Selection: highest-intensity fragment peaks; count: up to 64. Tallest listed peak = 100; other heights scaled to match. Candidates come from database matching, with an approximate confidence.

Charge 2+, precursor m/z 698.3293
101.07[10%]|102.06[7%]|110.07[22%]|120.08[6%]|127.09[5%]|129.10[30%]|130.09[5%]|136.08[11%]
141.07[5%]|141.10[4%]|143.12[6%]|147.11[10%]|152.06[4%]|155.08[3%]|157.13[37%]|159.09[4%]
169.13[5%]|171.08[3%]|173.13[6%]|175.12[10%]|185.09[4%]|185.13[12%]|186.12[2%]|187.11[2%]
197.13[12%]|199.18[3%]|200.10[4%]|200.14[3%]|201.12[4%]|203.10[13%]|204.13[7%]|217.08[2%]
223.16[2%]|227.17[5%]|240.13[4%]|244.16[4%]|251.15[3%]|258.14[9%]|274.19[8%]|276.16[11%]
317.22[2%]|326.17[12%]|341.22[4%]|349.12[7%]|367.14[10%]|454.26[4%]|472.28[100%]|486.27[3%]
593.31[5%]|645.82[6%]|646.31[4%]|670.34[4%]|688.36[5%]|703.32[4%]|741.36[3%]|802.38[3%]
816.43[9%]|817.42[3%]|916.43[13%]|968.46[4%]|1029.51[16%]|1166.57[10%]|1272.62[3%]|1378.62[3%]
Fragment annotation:
203.10: y2 +PS
703.32: y6
802.38: y7 +V
916.43: y8 +N
1029.51: y9 +L
1166.57: y10 +H
367.14: b3 +NDH
185.09: y2-H2O
349.12: b3-H2O
110.07: imm H
Sequence: NDHLNVRPSC[Carbamidomethyl]PS [0.90]
Modifications: carbamidomethylation on C10; Chemical formula: C56H90N20O20S; Precursor mass error: +5.7 ppm; Intensity explained: 19%; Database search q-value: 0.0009; Observed mass: 1394.644 Da; Residues the ladder does not order: N1-D2, R7-C10, P11-S12

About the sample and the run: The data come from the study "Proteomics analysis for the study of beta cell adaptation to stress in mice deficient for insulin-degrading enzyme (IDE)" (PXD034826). The biological material was derived from Mus musculus. The study asks how deficiency of insulin-degrading enzyme (IDE) affects protein homeostasis and the unfolded protein response in pancreatic beta cells. Islets from three IDE knockout and three wild-type non-obese diabetic (NOD) mice were compared by label-free proteomics, each sample injected three times. Sample details: strain: NOD; material: pancreatic islets. The protease used was trypsin. Note that the instrument was timsTOF. These are deconvoluted peaks, so an ion of higher charge, the precursor included, can appear at its 1+ m/z.